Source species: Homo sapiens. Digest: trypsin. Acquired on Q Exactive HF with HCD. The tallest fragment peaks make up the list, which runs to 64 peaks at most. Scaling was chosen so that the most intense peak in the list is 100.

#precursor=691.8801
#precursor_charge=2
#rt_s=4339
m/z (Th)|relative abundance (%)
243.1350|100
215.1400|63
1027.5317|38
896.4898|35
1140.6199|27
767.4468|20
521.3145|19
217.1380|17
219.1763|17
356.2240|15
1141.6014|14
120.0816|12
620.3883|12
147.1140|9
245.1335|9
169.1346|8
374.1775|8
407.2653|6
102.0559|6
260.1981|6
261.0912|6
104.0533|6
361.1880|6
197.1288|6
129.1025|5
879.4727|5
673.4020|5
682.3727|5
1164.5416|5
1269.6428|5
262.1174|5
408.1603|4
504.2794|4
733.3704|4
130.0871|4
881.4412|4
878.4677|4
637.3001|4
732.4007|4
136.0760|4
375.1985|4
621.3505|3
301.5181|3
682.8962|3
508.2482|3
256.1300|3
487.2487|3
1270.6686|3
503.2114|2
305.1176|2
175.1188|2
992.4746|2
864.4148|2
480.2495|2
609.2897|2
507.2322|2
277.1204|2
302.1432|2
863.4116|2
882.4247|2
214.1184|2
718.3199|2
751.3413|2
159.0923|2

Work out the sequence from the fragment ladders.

Precursor m/z = 691.8801, charge = 2+, neutral mass = 1381.746 Da.

With water plus a proton (19.018) as the starting point, the y ladder from the C-terminus reads:
y1 147.1140: +128.0962 = K
y2 260.1981: +113.0841 = L/I
y3 407.2653: +147.0672 = F
y4 521.3145: +114.0492 = N
y5 620.3883: +99.0738 = V
y6 767.4468: +147.0585 = F
y7 896.4898: +129.0430 = E
y8 1027.5317: +131.0419 = M
y9 1140.6199: +113.0882 = L/I
y10 1269.6428: +129.0229 = E
From the final y ion to the whole peptide (MH+): 113.11 = L/I

b series, reading in from the N-terminus, initial value a proton (1.007):
b2 243.1350: +242.1277 = possibly E + L/I, or K + N
b3 356.2240: +113.0890 = L/I

The matched peptide is LEIMEFVNFLK, calculated mass 1381.732 Da. The ladders do not distinguish L from I.

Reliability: 0.99
Ions assigned:
147.1140 y1
260.1981 y2
407.2653 y3
521.3145 y4
620.3883 y5
767.4468 y6
896.4898 y7
1027.5317 y8
1140.6199 y9
1269.6428 y10
243.1350 b2
356.2240 b3
129.1025 y1-H2O
130.0871 y1-NH3
504.2794 y4-NH3
878.4677 y7-H2O
879.4727 y7-NH3
215.1400 a2
214.1184 VN internal
217.1380 IM-CO internal
245.1335 IM internal
261.0912 ME internal
262.1174 NF internal
277.1204 EF internal
361.1880 FVN internal
374.1775 EIM internal
408.1603 MEF internal
507.2322 MEFV internal
102.0559 immonium E
104.0533 immonium M
120.0816 immonium F